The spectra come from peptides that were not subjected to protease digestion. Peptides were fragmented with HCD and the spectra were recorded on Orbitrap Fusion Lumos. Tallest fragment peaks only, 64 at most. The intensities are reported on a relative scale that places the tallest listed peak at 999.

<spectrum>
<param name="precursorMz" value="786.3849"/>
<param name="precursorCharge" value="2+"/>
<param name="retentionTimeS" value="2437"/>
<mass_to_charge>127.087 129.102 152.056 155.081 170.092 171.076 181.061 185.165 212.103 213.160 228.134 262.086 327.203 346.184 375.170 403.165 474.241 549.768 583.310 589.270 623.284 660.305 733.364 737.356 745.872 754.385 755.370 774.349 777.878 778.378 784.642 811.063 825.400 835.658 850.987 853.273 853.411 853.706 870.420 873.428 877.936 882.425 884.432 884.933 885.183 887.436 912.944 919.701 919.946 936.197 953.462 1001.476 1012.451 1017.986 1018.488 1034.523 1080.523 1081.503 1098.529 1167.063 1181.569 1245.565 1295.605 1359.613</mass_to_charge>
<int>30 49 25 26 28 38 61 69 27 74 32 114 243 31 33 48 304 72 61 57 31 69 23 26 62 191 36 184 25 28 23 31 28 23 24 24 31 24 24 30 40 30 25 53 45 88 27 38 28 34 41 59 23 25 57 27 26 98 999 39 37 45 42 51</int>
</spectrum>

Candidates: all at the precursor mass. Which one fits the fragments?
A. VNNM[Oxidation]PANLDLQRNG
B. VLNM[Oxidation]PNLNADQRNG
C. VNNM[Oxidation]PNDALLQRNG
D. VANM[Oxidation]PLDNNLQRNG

B
Counting the matched b and y ions gives 4 for A, 14 for B, 3 for C and 3 for D.

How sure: 0.99
Labelled peaks:
185.165,a2
212.103,PN internal
213.160,b2
228.134,LN internal
262.086,NM[Oxidation] internal
327.203,b3
346.184,y3
375.170,LNM[Oxidation] internal
474.241,b4
549.768,y10^2
589.270,y5
623.284,y11^2
660.305,y6
754.385,p-CH4SO^2
774.349,y7
777.878,p-NH3^2
778.378,p-NH3^2 13C
887.436,y8
1001.476,y9
1034.523,b10-CH4SO
1080.523,b10-H2O
1081.503,b10-NH3
1098.529,b10
1181.569,y11-CH4SO
1245.565,y11
1295.605,y12-CH4SO
1359.613,y12